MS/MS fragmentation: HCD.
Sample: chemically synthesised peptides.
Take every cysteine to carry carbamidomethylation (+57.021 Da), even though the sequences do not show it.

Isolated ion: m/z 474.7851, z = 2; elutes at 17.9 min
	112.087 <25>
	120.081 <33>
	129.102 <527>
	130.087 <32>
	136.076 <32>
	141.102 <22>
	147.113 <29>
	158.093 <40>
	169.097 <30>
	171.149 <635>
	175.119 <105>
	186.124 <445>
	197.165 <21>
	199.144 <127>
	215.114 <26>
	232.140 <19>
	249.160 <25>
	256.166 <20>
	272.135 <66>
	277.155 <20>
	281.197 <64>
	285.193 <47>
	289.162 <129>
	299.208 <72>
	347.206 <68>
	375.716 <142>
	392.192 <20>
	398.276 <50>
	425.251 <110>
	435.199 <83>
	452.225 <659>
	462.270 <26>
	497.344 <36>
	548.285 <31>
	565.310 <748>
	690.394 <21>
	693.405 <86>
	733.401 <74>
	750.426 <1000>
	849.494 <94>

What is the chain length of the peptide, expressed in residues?
9 residues in total.

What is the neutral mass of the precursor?
947.556 Da. Working: subtract the proton mass 1.00728 from the m/z, then multiply by 2.

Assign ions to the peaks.
y1 (175.12), y2 (232.14), y3 (289.16), y4 (452.23), y5 (565.31), y6 (693.41), y6^2+ (347.21), y7 (750.43), y7^2+ (375.72), y8 (849.49), y8^2+ (425.25), b2 (199.14), b3 (256.17), b5 (497.34), y1-17 (158.09), y2-17 (215.11), y3-17 (272.14), y4-17 (435.20), y5-17 (548.29), y7-17 (733.40), a2 (171.15), int GK (186.12), int IY-28 (249.16), int IY (277.16), int VGK (285.19), int GKI (299.21), int VGKI (398.28), int GKIY (462.27), imm(R-17) (112.09), imm(Y) (136.08)

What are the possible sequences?
VVGKIYGGR
Probability: 0.99
Not ruled out: none

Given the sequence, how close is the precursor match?
The theoretical m/z is 474.7849, which gives an error of +0.4 ppm.

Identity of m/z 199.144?
You are looking at b2 at m/z 199.144, which corresponds to the first 2 residues (VV), charge 1+.

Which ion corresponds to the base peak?
The peak at m/z 750.426 is the ion y7, which here means the last 7 residues (GKIYGGR), charge 1+.